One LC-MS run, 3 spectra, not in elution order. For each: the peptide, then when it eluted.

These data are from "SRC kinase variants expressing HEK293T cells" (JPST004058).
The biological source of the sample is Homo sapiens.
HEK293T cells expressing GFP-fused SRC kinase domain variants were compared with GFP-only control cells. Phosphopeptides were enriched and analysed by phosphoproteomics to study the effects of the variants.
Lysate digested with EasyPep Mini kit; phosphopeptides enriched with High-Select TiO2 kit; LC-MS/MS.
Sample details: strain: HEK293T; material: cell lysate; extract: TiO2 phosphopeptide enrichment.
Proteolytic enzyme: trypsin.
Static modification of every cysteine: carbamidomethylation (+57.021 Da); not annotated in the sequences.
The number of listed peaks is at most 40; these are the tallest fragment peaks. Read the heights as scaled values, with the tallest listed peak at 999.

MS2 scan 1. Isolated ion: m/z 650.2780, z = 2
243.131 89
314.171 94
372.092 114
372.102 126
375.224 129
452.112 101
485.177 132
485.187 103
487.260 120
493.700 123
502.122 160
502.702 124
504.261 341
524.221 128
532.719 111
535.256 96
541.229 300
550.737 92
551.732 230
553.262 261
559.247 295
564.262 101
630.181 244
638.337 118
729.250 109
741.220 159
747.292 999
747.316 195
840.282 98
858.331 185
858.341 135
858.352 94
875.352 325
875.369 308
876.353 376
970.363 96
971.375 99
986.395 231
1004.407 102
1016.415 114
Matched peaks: 314.171 [int ALE], 375.224 [y3], 493.700 [y7-H2O++], 502.122 [int Y(+79.97)EE], 502.702 [y7++], 504.261 [y4], 535.256 [b5-H2O], 550.737 [y8-NH3++], 553.262 [b5], 559.247 [y8++], 630.181 [int EQY(+79.97)E], 747.292 [y5], 858.331 [y6-NH3], 875.352 [y6], 986.395 [y7-H2O], 1004.407 [y7]
Hits:
1. (-17.03)-QALEQY(+79.97)EEVK (99%)
tR = 26.2 min

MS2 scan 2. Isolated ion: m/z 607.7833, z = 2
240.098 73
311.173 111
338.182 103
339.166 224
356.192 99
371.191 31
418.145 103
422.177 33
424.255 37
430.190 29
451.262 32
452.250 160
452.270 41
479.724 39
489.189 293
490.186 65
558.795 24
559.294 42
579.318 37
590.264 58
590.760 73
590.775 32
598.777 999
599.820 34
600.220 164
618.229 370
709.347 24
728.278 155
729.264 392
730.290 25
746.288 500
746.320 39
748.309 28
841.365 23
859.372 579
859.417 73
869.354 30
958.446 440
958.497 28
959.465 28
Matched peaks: 240.098 [b2-NH3], 338.182 [b3-H2O], 339.166 [b3-NH3], 356.192 [b3], 371.191 [int LQE], 418.145 [y2], 430.190 [y6++], 451.262 [b4-H2O], 452.250 [b4-NH3], 479.724 [y7++], 489.189 [y3], 558.795 [p-H3PO4++], 598.777 [p-H2O++], 600.220 [y4-H2O], 618.229 [y4], 709.347 [b6-NH3], 728.278 [y5-H2O], 729.264 [y5-NH3], 746.288 [y5], 841.365 [y6-H2O], 859.372 [y6], 958.446 [y7]
Hits:
1. QQVLQEAY(+79.97)R (99%)
tR = 20.8 min

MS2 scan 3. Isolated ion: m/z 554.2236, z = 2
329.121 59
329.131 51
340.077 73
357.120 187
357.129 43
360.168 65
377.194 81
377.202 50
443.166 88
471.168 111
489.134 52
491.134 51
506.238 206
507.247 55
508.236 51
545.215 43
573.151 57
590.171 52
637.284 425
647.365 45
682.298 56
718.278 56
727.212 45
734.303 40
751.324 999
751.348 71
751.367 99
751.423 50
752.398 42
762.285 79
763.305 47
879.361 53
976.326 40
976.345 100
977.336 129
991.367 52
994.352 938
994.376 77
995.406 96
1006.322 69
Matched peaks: 329.121 [a2], 357.120 [b2], 360.168 [y3-NH3], 377.194 [y3], 443.166 [a3], 471.168 [b3], 506.238 [y4], 545.215 [p-H2O++], 637.284 [y5], 734.303 [y6-NH3], 751.324 [y6], 976.345 [y7-H2O], 977.336 [y7-NH3], 994.352 [y7]
Hits:
1. IY(+79.97)NMEMAR (99%)
tR = 23.3 min